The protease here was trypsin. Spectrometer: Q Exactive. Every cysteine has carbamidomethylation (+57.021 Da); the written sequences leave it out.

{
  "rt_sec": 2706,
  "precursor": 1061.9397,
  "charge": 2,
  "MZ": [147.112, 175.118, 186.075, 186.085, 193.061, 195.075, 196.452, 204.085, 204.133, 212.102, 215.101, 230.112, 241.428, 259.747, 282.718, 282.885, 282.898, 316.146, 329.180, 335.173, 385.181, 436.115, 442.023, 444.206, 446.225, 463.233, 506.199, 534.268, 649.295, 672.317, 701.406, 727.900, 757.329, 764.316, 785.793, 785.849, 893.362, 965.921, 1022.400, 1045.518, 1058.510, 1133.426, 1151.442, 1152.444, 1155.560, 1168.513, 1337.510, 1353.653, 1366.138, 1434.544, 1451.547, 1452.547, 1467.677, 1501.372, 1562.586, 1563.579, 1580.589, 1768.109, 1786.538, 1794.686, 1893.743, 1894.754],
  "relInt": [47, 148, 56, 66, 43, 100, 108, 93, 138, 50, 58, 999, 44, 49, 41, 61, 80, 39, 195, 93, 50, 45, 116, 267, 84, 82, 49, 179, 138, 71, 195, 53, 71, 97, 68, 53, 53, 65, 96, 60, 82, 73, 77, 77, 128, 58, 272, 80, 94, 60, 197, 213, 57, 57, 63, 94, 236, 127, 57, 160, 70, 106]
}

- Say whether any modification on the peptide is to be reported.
  No.

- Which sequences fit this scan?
  TQVDVENGEEEEDDAQMGK (99%)

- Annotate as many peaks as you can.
  * 147.112 = y1
* 204.133 = y2
* 335.173 = y3
* 463.233 = y4
* 534.268 = y5
* 649.295 = y6
* 764.316 = y7
* 893.362 = y8
* 1022.400 = y9
* 1151.442 = y10
* 1337.510 = y12
* 1451.547 = y13
* 1580.589 = y14
* 1794.686 = y16
* 1893.743 = y17
* 230.112 = b2
* 329.180 = b3
* 444.206 = b4
* 672.317 = b6
* 1133.426 = y10-H2O
* 1562.586 = y14-H2O
* 1563.579 = y14-NH3
* 212.102 = b2-H2O
* 215.101 = internal VD
* 1152.444 = y10 iso1
* 1452.547 = y13 iso1
* 1894.754 = y17 iso1

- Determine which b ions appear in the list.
  b2, b3, b4 and b6.